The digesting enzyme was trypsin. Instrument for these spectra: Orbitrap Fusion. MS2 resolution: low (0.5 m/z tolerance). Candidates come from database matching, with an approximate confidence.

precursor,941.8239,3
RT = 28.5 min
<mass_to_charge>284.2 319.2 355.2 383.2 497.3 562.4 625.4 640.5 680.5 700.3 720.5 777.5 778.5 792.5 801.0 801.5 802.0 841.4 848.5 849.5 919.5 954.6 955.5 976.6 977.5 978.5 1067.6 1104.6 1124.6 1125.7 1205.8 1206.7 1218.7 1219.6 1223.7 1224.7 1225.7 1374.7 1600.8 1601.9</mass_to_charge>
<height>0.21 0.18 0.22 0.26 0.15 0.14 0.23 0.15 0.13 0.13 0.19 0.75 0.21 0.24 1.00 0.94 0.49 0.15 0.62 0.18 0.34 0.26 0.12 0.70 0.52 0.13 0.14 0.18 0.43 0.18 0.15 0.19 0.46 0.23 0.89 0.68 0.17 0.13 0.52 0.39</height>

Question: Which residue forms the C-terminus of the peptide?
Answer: That is lysine (K).

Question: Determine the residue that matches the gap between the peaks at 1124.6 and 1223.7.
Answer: The difference is 99.1, which corresponds to valine (V), residue mass 99.1.

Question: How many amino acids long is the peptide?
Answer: 30 amino acid residues.

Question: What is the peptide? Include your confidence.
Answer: DENGKPLSIIGVPEGVNQGAAGGTGSVTAK (99%)

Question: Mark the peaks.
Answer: y18²⁺ 801.0, b12 1223.7, y9 777.5, y12 976.6, b12 isotope 1224.7, y10 848.5, y12 isotope 977.5, y18 1600.8, y14 1218.7, b11 1124.6, y18 isotope 1601.9, y11 919.5, b9 954.6, y14 isotope 1219.6, y9 isotope 778.5, y8 720.5, b12-NH3 1206.7, b11 isotope 1125.7, y10 isotope 849.5, y3 319.2, y13 1104.6, b12-H2O 1205.8, b8 841.4, y6 562.4, b10 1067.6, y16 1374.7, b9 isotope 955.5

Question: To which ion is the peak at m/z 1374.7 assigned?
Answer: m/z 1374.7 is labelled y16, which refers to the last 16 residues (GVNQGAAGGTGSVTAK), charge 1+.

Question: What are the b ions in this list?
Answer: b8, b9, b10, b11 and b12.